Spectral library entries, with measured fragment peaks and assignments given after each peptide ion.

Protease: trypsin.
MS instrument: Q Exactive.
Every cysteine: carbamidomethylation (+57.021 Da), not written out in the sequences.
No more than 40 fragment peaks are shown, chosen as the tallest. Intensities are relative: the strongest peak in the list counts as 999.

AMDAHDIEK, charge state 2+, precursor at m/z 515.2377
72.082;262
84.081;348 <imm K-NH3>
85.102;355
86.097;447 <imm L/I>
104.054;189 <imm M>
105.034;174
110.072;289 <imm H>
127.087;838
129.103;494 <y1-H2O>
130.087;312 <y1-NH3>
147.114;486 <y1>
175.091;999 <a2>
175.120;291
203.086;231 <b2>
210.026;482
230.043;175
235.084;232
244.167;108
249.988;229
252.111;321
267.055;234
268.000;265
285.044;280
285.175;486
303.186;351
318.113;199 <b3>
344.088;107
353.093;229
414.201;269 <y7(2+)>
439.161;340 <internal-DAHD>
448.152;221
478.168;431
479.722;357 <y8(2+)>
552.238;175
641.230;174
641.329;200 <y5>
646.331;179
712.361;218 <y6>
777.376;351
827.395;643 <y7>
Conf.: near certain, 99%

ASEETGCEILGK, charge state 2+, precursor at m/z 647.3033
102.056;584 <imm E>
129.103;158 <y1-H2O>
131.082;368 <a2>
136.076;207
141.067;308 <b2-H2O>
147.113;183 <y1>
159.077;486 <b2>
178.054;134
189.088;179 <internal-SE-CO>
199.073;207 <internal-SE-H2O>
204.135;999 <y2>
210.026;759
217.083;289 <internal-SE>
231.099;153 <internal-ET>
233.096;177
241.083;162 <internal-EE-H2O>
243.025;178
251.013;643
252.011;338
259.094;269 <internal-EE>
261.092;406
270.110;608 <b3-H2O>
288.120;158 <b3>
317.220;726 <y3>
346.126;141 <internal-SEE>
424.154;128
430.304;205 <y4>
448.151;135 <internal-ETGC>
493.239;139
559.348;143 <y5>
705.318;370
706.324;394
719.379;184 <y6>
776.401;839 <y7>
869.388;123
877.449;982 <y8>
988.481;187 <y9-H2O>
1006.492;568 <y9>
1032.457;168
1135.534;193 <y10>
Conf.: near certain, 99%